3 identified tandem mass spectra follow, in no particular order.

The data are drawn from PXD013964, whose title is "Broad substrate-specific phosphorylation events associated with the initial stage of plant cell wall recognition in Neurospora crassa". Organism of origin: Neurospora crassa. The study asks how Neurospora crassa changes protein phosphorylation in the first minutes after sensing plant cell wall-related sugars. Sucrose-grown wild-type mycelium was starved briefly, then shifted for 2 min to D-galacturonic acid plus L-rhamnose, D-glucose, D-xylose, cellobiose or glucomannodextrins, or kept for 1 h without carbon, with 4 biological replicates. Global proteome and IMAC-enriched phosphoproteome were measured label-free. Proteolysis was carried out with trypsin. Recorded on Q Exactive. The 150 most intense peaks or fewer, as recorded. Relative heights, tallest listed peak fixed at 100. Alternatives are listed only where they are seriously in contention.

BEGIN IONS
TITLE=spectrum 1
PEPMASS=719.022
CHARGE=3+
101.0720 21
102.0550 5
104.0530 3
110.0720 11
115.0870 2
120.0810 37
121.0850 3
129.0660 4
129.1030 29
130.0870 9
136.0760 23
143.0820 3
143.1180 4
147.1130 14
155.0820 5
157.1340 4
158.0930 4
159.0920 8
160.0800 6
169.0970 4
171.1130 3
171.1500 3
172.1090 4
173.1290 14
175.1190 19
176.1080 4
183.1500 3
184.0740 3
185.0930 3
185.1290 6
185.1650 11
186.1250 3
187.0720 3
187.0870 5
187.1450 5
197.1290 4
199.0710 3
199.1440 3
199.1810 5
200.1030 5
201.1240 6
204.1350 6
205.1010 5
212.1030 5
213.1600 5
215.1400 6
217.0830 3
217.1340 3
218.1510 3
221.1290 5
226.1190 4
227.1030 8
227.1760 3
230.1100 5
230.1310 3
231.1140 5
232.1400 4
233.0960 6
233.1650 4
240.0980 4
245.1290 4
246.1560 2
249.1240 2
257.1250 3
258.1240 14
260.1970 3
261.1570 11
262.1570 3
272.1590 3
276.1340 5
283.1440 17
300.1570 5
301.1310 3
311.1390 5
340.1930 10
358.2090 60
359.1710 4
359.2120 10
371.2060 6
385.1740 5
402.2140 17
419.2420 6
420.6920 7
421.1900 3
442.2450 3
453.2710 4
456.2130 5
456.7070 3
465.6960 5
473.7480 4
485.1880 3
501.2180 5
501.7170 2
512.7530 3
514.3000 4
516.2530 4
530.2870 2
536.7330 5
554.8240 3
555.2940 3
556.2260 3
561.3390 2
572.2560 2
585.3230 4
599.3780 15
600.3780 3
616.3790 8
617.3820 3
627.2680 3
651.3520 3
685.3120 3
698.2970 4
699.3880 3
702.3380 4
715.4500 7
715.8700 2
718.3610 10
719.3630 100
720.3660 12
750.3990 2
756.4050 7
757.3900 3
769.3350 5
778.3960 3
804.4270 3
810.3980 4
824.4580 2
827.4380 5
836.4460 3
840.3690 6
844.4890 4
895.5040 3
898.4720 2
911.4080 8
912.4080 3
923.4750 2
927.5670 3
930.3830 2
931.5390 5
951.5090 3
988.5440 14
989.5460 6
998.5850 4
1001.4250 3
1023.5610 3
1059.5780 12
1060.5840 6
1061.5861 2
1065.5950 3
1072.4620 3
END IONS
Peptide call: MTPEEEAAAAAALAAGGGAGVPGGK isolated at M+1 (0.90)
Order taken from the database: M1-T2, P3-A9, A12-L13, G17-A19, G20-V21
Peak annotations: 147.1130 is y1, 204.1350 is y2, 261.1570 is y3, 358.2090 is y4, 514.3000 is y6, 699.3880 is y9, 756.4050 is y10, 827.4380 is y11, 898.4720 is y12, 233.0960 is b2, 930.3830 is b9, 1001.4250 is b10, 1072.4620 is b11, 129.1030 is y1-H2O, 130.0870 is y1-NH3, 186.1250 is y2-H2O, 205.1010 is a2, 102.0550 is E immonium, 104.0530 is M immonium, 359.2120 is y4 M+1

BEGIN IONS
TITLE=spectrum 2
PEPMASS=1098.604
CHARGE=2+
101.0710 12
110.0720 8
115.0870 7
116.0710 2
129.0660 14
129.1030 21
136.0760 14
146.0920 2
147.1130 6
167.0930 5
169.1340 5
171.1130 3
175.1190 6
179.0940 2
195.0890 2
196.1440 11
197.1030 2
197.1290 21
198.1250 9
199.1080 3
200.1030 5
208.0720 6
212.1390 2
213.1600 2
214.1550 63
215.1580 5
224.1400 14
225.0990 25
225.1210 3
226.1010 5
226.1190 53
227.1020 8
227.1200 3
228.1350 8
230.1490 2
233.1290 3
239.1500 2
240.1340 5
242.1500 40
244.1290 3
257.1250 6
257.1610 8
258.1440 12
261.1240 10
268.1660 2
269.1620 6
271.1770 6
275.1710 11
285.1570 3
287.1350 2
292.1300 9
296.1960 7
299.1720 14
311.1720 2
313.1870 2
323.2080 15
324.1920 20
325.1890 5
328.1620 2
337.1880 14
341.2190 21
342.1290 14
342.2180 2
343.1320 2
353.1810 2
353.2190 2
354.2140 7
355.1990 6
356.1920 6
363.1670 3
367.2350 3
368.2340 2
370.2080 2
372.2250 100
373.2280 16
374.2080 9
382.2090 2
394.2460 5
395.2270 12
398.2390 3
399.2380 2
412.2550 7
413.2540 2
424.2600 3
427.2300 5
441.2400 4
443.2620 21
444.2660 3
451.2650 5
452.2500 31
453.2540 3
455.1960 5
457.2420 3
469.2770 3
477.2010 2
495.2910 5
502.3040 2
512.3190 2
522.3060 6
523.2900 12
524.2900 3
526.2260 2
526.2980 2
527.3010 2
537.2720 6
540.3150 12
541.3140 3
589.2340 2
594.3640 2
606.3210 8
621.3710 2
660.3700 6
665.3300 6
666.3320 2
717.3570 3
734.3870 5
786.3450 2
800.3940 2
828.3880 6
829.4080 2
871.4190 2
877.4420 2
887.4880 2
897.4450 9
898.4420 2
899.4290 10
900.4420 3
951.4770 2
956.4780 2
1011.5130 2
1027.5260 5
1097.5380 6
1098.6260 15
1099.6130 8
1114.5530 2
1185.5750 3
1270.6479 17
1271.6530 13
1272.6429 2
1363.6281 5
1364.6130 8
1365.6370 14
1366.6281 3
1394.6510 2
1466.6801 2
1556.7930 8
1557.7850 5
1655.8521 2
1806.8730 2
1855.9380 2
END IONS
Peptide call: QIVAGAVGTKPYIYQYAPQK isolated at M+1 (0.99)
Order taken from the database: Q1-I2, V7-K10, P11-I13
Peak annotations: 147.1130 is y1, 275.1710 is y2, 372.2250 is y3, 443.2620 is y4, 606.3210 is y5, 734.3870 is y6, 897.4450 is y7, 1270.6479 is y10, 242.1500 is b2, 341.2190 is b3, 412.2550 is b4, 469.2770 is b5, 540.3150 is b6, 129.1030 is y1-H2O, 257.1610 is y2-H2O, 258.1440 is y2-NH3, 354.2140 is y3-H2O, 355.1990 is y3-NH3, 717.3570 is y6-NH3, 224.1400 is b2-H2O, 225.1210 is b2-NH3, 323.2080 is b3-H2O, 324.1920 is b3-NH3, 394.2460 is b4-H2O, 395.2270 is b4-NH3, 451.2650 is b5-H2O, 452.2500 is b5-NH3, 522.3060 is b6-H2O, 523.2900 is b6-NH3, 621.3710 is b7-H2O, 101.0710 is a1, 214.1550 is a2, 512.3190 is a6, 129.0660 is int(AG), 171.1130 is int(VA), 198.1250 is int(PQ-CO), 200.1030 is int(AGA), 212.1390 is int(TK-H2O), 213.1600 is int(IV), 226.1190 is int(PQ), 228.1350 is int(VAG), 230.1490 is int(TK), 233.1290 is int(PY-CO), 261.1240 is int(PY), 285.1570 is int(GAVG), 292.1300 is int(YQ), 299.1720 is int(VAGA), 363.1670 is int(QYA), 374.2080 is int(PYI), 455.1960 is int(YQY), 502.3040 is int(KPYI), 526.2260 is int(YQYA), 537.2720 is int(PYIY), 665.3300 is int(PYIYQ), 828.3880 is int(PYIYQY), 136.0760 is Y immonium, 215.1580 is a2 M+1, 227.1200 is int(PQ) M+1, 373.2280 is y3 M+1, 444.2660 is y4 M+1, 453.2540 is b5-NH3 M+1, 524.2900 is b6-NH3 M+1, 541.3140 is b6 M+1, 666.3320 is int(PYIYQ) M+1, 898.4420 is y7 M+1, 1271.6530 is y10 M+1

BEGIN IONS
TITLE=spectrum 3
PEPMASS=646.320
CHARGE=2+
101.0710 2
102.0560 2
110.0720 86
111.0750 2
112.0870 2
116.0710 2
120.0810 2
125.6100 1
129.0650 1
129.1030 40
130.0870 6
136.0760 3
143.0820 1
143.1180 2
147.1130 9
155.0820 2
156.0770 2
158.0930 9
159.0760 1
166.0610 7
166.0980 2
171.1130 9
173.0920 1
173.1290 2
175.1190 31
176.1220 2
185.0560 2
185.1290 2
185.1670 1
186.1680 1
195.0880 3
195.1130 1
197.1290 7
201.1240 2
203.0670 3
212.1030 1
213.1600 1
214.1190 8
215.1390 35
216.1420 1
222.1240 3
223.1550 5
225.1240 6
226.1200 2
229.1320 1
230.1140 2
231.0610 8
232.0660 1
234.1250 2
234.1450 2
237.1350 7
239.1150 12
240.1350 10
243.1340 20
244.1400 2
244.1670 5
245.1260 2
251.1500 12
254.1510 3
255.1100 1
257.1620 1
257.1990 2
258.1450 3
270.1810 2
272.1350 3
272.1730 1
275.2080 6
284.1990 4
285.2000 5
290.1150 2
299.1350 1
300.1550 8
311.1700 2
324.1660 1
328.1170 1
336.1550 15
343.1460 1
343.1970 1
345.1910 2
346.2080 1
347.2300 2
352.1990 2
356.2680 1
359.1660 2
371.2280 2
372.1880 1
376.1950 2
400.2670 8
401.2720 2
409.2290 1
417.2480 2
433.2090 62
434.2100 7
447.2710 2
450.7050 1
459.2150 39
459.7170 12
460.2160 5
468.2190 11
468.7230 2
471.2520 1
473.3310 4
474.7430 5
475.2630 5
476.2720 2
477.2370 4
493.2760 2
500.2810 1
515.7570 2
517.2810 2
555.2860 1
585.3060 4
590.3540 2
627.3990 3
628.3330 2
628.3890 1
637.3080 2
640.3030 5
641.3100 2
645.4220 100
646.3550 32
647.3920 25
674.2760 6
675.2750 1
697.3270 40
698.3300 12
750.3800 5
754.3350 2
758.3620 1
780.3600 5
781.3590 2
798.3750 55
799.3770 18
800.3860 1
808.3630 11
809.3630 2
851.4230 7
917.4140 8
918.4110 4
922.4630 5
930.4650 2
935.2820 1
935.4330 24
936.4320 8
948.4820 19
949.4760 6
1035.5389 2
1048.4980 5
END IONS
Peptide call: ELIHTGYTSNR isolated at M+1 (0.90)
Order taken from the database: E1-L2, S9-N10
Peak annotations: 175.1190 is y1, 376.1950 is y3, 477.2370 is y4, 640.3030 is y5, 697.3270 is y6, 798.3750 is y7, 935.4330 is y8, 468.2190 is y8++, 243.1340 is b2, 493.2760 is b4, 158.0930 is y1-NH3, 272.1350 is y2-NH3, 359.1660 is y3-NH3, 780.3600 is y7-H2O, 917.4140 is y8-H2O, 459.2150 is y8-H2O++, 515.7570 is y9-H2O++, 225.1240 is b2-H2O, 475.2630 is b4-H2O, 102.0560 is a1, 215.1390 is a2, 637.3080 is precursor-NH3++, 159.0760 is int(TG), 223.1550 is int(IH-CO), 239.1150 is int(HT), 251.1500 is int(IH), 352.1990 is int(IHT), 110.0720 is H immonium, 112.0870 is R-NH3 immonium, 136.0760 is Y immonium, 111.0750 is H immonium M+1, 176.1220 is y1 M+1, 216.1420 is a2 M+1, 244.1400 is b2 M+1, 459.7170 is y8-H2O++ M+1, 460.2160 is y8-H2O++ M+2, 468.7230 is y8++ M+1, 641.3100 is y5 M+1, 698.3300 is y6 M+1, 781.3590 is y7-H2O M+1, 799.3770 is y7 M+1, 800.3860 is y7 M+2, 918.4110 is y8-H2O M+1, 936.4320 is y8 M+1